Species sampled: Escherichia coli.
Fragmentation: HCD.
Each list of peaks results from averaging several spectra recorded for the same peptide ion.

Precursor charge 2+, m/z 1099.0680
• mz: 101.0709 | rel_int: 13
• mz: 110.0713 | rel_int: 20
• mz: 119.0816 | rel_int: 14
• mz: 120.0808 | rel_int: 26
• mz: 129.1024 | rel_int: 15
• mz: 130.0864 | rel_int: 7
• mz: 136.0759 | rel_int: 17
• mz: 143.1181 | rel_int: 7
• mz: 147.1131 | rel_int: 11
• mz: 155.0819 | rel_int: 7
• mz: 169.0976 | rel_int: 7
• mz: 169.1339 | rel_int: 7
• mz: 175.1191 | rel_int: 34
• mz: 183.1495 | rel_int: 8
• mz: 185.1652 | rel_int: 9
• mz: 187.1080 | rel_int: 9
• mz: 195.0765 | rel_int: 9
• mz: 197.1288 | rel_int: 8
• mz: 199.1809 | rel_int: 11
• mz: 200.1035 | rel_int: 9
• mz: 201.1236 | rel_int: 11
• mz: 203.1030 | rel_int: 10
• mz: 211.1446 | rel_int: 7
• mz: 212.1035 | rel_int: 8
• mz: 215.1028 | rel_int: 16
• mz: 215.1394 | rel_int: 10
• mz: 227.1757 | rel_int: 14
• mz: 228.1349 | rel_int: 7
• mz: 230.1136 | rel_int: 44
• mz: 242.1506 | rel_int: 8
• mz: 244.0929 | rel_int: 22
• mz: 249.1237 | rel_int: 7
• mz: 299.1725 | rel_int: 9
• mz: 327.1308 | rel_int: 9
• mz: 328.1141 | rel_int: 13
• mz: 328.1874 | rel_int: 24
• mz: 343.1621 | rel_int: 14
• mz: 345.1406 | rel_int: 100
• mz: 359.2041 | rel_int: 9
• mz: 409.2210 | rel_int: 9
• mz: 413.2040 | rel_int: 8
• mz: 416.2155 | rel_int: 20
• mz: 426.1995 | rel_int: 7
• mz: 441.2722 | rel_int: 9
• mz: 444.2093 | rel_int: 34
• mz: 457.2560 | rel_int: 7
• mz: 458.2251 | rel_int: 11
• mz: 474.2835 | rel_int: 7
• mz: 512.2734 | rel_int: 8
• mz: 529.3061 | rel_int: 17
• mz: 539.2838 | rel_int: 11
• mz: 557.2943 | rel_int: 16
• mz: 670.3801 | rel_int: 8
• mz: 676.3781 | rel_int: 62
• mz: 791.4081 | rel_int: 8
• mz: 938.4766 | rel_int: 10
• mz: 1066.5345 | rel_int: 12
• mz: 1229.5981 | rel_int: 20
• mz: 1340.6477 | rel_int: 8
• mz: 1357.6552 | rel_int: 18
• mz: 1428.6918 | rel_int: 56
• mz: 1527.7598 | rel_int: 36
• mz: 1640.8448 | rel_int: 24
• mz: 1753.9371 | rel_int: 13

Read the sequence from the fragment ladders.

In neutral form, the 2+ precursor at m/z 1099.0680 has a mass of 2196.121 Da.

With water plus a proton (19.018) as the starting point, the y ladder from the C-terminus reads:
y2 203.1030: +184.0852 = a gap that may be P + S (this step gives no order)
y3 359.2041: +156.1011 = R
y5 529.3061: +170.1020 = a gap that may be A + V, or G + L/I (this step gives no order)
y6 676.3781: +147.0720 = F
y7 791.4081: +115.0300 = D
y8 938.4766: +147.0685 = F
y9 1066.5345: +128.0579 = Q
y10 1229.5981: +163.0636 = Y
y11 1357.6552: +128.0571 = Q
y12 1428.6918: +71.0366 = A
y13 1527.7598: +99.0680 = V
y14 1640.8448: +113.0850 = L/I
y15 1753.9371: +113.0923 = L/I
MH+ exceeds the last y ion by 443.19, corresponding to a gap, not read here

With a proton (1.007) as the starting point, the b ladder from the N-terminus reads:
b2 230.1136: +229.1063 = a gap that may be Q + T (this step gives no order)
b3 345.1406: +115.0270 = D
b4 444.2093: +99.0687 = V
b5 557.2943: +113.0850 = L/I
b6 670.3801: +113.0858 = L/I

Partial sequence: [229.1063 Da]DVLLVAQYQFDF[170.1020 Da]R[184.0852 Da]. L = Leu or Ile.

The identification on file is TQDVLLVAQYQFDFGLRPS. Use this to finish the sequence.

229.1063 Da is TQ, whose residues add up to 229.106.
170.1020 Da is GL, whose residues add up to 170.106.
184.0852 Da is PS, whose residues add up to 184.085.
The peptide's calculated mass is 2196.122 Da.

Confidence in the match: 0.99
Fragment ions:
* 203.1030 = y2
* 359.2041 = y3
* 529.3061 = y5
* 676.3781 = y6
* 791.4081 = y7
* 938.4766 = y8
* 1066.5345 = y9
* 1229.5981 = y10
* 1357.6552 = y11
* 1428.6918 = y12
* 1527.7598 = y13
* 1640.8448 = y14
* 1753.9371 = y15
* 230.1136 = b2
* 345.1406 = b3
* 444.2093 = b4
* 557.2943 = b5
* 670.3801 = b6
* 212.1035 = b2-H2O
* 327.1308 = b3-H2O
* 328.1141 = b3-NH3
* 426.1995 = b4-H2O
* 539.2838 = b5-H2O
* 416.2155 = a4
* 187.1080 = internal DV-CO
* 199.1809 = internal LL-CO
* 200.1035 = internal AQ
* 215.1028 = internal DV
* 227.1757 = internal LL
* 244.0929 = internal QD
* 299.1725 = internal VAQ
* 328.1874 = internal DVL
* 343.1621 = internal QDV
* 441.2722 = internal DVLL
* 474.2835 = internal FGLR
* 101.0709 = imm. Q
* 120.0808 = imm. F
* 136.0759 = imm. Y